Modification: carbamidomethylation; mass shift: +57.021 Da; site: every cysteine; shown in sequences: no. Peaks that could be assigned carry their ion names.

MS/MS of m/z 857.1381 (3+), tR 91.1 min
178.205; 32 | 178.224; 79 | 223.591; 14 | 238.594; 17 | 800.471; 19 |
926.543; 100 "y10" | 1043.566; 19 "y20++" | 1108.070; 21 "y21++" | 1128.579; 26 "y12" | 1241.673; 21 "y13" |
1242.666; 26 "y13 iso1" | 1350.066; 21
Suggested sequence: LGLAEGTSPFIK[GG]LSDPGVGLGALSR - tentative, 60%

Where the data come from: Sampled organism(s): Homo sapiens. Recorded for this sample: strain: HEK293T; material: cells; genotype: mysterin ATPase mutant (K2426A/K2775A) overexpression; extract: K-ε-GG ubiquitin remnant peptide enrichment. The proteins underwent trypsin digestion. MS/MS on Orbitrap Fusion Lumos, fragmentation by HCD.